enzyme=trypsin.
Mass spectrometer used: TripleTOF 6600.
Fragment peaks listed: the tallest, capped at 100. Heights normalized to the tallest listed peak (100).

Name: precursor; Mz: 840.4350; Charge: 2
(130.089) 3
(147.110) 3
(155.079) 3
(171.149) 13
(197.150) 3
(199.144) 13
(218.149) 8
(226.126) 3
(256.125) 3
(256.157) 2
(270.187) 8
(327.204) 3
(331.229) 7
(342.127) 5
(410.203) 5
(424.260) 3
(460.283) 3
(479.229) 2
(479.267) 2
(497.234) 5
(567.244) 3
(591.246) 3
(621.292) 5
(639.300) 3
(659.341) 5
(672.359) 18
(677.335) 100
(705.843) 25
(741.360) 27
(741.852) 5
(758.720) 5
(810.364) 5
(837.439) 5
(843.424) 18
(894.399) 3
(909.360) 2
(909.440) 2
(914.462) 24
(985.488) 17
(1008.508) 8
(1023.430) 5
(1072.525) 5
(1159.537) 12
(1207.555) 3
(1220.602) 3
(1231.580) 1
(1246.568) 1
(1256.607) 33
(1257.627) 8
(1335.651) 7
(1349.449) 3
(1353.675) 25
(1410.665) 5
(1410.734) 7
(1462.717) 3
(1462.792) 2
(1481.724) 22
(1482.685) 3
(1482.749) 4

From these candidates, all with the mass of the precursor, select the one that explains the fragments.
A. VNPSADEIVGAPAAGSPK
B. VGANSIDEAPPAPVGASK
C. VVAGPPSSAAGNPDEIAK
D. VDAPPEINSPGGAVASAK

Option: C; peptide: VVAGPPSSAAGNPDEIAK. The b and y ions that match come to 1 for A, 1 for B, 25 for C and 3 for D.

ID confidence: almost certain
Peak labels: y1-NH3 at 130.089; y1 at 147.110; a2 at 171.149; b2 at 199.144; y2 at 218.149; b3 at 270.187; b4 at 327.204; y3 at 331.229; PDE internal at 342.127; b5 at 424.260; y4 at 460.283; y6 at 672.359; y14(2+) at 677.335; y15(2+) at 705.843; y16(2+) at 741.360; b10 at 837.439; y8 at 843.424; y9 at 914.462; y10 at 985.488; b12 at 1008.508; y11 at 1072.525; y12 at 1159.537; b14 at 1220.602; y13 at 1256.607; y14-H2O at 1335.651; y14 at 1353.675; y15 at 1410.665; b16 at 1462.717; y16 at 1481.724